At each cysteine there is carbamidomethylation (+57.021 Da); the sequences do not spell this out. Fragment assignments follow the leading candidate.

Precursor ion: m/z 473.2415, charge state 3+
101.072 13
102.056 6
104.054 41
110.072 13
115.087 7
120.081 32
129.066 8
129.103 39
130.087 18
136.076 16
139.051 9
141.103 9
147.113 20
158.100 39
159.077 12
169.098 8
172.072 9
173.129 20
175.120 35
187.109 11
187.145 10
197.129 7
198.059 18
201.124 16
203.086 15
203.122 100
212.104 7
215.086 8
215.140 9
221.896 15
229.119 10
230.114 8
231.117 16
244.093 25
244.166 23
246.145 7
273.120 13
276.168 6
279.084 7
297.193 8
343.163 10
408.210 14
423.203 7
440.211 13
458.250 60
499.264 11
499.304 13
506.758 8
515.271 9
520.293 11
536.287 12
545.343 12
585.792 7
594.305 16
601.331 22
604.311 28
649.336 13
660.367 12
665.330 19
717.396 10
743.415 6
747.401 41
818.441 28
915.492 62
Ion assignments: 175.120 is y1; 545.343 is y4; 660.367 is y5; 747.401 is y6; 818.441 is y7; 915.492 is y8; 458.250 is y8++; 515.271 is y9++; 594.305 is y11++; 231.117 is b2; 506.758 is y9-NH3++; 585.792 is y11-NH3++; 203.122 is a2; 273.120 is internal TGN; 102.056 is imm E; 104.054 is imm M
Putative peptide: MVTGNPASDEIKR
Match confidence: 0.99
Lower-ranked matches: nothing close
Modifications: none | Theoretical neutral mass: 1416.7031 Da | Error: -0.3 ppm | Share of listed intensity explained: 41% | From protein: von Willebrand factor (VWF, P04275) | Protein's organism: Homo sapiens | Order not fixed by the main ion series: M1-V2, T3-G4, E10-K12

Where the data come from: Species of origin: Homo sapiens. The sample: material: bladder tissue; method: LC-MS/MS, Q Exactive HF. The fragments were produced by HCD.